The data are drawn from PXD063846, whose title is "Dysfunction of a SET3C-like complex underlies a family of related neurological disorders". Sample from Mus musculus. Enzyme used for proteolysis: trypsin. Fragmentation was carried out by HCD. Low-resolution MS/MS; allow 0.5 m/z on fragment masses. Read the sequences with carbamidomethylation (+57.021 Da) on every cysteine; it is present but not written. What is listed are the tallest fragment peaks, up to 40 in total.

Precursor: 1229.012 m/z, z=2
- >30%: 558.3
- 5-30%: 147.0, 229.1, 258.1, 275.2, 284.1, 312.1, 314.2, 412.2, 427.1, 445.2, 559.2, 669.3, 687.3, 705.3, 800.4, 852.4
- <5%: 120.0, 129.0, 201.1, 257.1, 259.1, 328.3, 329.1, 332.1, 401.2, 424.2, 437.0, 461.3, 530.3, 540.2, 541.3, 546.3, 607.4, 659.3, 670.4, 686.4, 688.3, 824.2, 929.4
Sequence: [Acetyl]-ADTDLFM[Oxidation]ECEEEELEPWQK
Conf.: 99%
Modifications: acetylation on the N-terminus and oxidation on M7
Elemental formula: C105H153N23O41S2
Explained intensity: 72%
Bonds covered: 9 of 18
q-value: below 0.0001
Protein: Pogo transposable element with ZNF domain (Pogz, Q8BZH4)
Marked peaks: 147.0 y1 | 275.2 y2 | 461.3 y3 | 800.4 y6 | 929.4 y7 | 229.1 b2 | 445.2 b4 | 705.3 b6 | 852.4 b7 | 257.1 y2-H2O | 258.1 y2-NH3 | 541.3 y4-NH3 | 669.3 y5-H2O | 312.1 b3-H2O | 427.1 b4-H2O | 201.1 a2 | 530.3 a5 | 558.3 b5 or y4 | 687.3 b6-H2O or y5 | 120.0 immonium F